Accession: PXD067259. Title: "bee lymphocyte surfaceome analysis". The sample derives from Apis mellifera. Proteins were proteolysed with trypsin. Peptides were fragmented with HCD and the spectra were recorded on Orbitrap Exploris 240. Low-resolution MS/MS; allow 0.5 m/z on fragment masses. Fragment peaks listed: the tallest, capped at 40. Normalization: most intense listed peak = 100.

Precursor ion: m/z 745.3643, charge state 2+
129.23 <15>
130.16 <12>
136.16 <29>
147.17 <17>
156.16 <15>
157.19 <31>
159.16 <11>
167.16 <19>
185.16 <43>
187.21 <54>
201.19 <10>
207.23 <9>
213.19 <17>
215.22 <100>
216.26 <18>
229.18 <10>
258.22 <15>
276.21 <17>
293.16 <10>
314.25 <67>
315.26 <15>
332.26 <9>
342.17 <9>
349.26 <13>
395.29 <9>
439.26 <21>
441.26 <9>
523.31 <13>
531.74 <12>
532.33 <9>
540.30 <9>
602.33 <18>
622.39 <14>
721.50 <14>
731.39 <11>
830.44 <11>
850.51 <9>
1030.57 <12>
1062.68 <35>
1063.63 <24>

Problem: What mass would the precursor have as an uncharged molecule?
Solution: Subtract 1.00728 from the m/z and multiply the result by 2: 1488.714 Da.

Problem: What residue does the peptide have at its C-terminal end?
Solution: K (lysine).

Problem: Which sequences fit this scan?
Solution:
- PSFQSLVEYYEK - secure

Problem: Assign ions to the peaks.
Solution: 129.23 -> y1-H2O+, 136.16 -> imm. Y, 147.17 -> y1+, 157.19 -> a2+, 167.16 -> b2-H2O+, 185.16 -> b2+, 258.22 -> y2-H2O+, 276.21 -> y2+, 314.25 -> b3-H2O+, 332.26 -> b3+, 439.26 -> y3+, 602.33 -> y4+, 731.39 -> y5+, 830.44 -> y6+, 1030.57 -> y8+

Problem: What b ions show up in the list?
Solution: b2 and b3.

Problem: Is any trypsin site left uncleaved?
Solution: No.

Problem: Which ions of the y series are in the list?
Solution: y1, y2, y3, y4, y5, y6 and y8.